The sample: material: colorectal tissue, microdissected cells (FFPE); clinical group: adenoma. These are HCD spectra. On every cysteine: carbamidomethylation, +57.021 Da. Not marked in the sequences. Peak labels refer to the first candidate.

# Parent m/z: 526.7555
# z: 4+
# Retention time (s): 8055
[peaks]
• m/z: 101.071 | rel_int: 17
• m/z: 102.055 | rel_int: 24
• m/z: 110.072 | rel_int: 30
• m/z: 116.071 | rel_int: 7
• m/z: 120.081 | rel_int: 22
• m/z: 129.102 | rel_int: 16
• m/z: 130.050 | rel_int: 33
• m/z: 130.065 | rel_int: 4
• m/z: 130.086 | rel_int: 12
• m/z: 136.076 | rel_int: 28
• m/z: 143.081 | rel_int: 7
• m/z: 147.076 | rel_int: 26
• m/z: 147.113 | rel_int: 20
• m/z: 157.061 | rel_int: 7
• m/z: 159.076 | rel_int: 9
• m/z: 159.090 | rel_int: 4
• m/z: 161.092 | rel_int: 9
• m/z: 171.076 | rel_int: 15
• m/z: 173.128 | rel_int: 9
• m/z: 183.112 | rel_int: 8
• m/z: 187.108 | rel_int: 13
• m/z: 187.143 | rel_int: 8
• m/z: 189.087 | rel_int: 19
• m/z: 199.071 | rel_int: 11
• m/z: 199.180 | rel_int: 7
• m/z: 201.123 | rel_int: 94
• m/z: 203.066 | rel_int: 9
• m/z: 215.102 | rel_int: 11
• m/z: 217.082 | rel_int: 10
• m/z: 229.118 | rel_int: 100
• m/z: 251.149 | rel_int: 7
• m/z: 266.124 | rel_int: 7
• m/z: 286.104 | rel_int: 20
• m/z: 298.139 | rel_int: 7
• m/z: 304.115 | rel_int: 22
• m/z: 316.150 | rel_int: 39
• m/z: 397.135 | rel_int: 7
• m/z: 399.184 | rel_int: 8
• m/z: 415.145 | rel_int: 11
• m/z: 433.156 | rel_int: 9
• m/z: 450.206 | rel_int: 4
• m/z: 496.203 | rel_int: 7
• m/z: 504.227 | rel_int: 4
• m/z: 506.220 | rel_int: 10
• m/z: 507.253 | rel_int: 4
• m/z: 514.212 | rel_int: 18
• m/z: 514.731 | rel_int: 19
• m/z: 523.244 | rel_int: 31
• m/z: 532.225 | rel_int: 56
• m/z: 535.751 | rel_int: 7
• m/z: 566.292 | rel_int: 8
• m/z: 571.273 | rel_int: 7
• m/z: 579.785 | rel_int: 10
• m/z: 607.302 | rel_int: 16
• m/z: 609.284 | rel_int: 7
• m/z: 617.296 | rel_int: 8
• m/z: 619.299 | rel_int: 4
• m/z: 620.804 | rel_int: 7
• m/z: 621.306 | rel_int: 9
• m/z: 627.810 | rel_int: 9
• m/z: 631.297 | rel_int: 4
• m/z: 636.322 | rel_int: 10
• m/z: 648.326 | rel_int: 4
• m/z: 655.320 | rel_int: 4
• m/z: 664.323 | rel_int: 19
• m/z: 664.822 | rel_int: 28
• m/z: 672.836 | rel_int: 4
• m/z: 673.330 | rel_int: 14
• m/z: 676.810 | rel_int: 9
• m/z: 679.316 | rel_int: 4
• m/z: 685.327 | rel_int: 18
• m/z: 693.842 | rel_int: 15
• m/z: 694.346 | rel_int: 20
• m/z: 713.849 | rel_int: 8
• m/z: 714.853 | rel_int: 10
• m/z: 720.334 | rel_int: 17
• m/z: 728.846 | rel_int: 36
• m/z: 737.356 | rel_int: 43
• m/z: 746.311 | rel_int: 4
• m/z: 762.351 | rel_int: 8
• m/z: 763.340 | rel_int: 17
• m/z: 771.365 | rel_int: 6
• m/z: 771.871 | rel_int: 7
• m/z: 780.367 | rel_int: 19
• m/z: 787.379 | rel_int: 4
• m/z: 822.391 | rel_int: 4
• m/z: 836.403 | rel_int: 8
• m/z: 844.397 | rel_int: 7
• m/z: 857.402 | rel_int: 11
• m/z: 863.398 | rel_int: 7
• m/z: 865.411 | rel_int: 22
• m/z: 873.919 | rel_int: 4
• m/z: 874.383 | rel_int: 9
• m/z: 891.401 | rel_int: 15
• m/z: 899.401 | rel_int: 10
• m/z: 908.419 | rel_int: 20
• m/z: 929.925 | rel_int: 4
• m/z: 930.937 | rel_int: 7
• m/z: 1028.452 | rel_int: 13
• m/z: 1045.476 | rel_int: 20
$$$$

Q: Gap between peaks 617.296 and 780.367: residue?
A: The distance between the peaks is 163.071, which fits the residue mass of tyrosine (Y), 163.063.

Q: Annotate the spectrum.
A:
imm(Q) 101.071
imm(E) 102.055
imm(H) 110.072
y1-NH3 130.050
imm(Y) 136.076
y1 147.076
ST-CO internal 161.092
ST-H2O internal 171.076
VS internal 187.108
ST internal 189.087
ES-H2O internal 199.071
a2 201.123
SD internal 203.066
DV internal 215.102
ES internal 217.082
b2 229.118
LH internal 251.149
HQ internal 266.124
STD-H2O internal 286.104
b3-H2O 298.139
STD internal 304.115
b3 316.150
b4-H2O 399.184
ESTD internal 433.156
a5 504.227
b5-H2O 514.212
y8-NH3++ 514.731
y8++ 523.244
b5 532.225
y9-NH3++ 571.273
y9++ 579.785
y5 617.296
y10-NH3++ 627.810
b6 631.297
y10++ 636.322
y11-NH3++ 685.327
y11++ 693.842
y11++ M+1 694.346
y12-NH3++ 728.846
y12++ 737.356
y6-H2O 762.351
y6-NH3 763.340
y6 780.367
y14++ 844.397
y7-NH3 891.401
y7 908.419
y16-NH3++ 929.925
y8-NH3 1028.452
y8 1045.476

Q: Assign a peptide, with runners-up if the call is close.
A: VESTDVSDLLHQYREANQ [0.99]

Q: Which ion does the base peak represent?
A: The identity of the m/z 229.118 peak is b2: the first 2 residues (VE), charge 1+.

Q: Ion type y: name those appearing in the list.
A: y1, y5, y6, y7, y8, y9, y10, y11, y12 and y14.